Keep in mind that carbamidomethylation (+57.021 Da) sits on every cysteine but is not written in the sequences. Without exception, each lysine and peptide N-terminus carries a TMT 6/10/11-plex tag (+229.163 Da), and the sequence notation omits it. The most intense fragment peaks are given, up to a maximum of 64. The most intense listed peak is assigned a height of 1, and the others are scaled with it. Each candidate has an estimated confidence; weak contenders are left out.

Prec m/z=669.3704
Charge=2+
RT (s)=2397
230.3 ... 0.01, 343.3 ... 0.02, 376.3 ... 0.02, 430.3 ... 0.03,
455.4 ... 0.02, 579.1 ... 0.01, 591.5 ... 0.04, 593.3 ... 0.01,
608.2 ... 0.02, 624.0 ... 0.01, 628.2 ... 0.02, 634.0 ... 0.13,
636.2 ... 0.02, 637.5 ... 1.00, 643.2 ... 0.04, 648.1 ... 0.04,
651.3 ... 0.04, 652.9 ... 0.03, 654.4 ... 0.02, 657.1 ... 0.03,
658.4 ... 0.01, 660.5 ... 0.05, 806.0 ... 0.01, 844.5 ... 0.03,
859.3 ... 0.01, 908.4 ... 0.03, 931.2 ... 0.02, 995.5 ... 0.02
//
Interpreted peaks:
y1 +K	376.3
y6	908.4
y7 +S	995.5
b1 +L	343.3
b2 +S	430.3
parent-H2O++	660.5
Rank 1: LSPAM[Oxidation]GCK
Assignment confidence: very likely
Also possible: n/a
PTMs: oxidation on M5
Theoretical neutral mass: 1336.7249 Da
Mass error: +1.0 ppm
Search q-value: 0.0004
Neutral mass: 1336.726 Da
Residues the ladder does not order: P3-C7

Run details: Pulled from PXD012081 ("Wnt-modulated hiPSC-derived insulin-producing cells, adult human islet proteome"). This sample is of Homo sapiens origin. Conditions of this sample: run type: fraction series; material: hiPSC-derived pancreatic endocrine cells and adult pancreatic islets (mixed in TMT pool); extract: basic pH reversed-phase peptide fraction. The proteins were cleaved with trypsin. Data were collected with CID fragmentation on Orbitrap Fusion. Fragment tolerance: 0.5 m/z.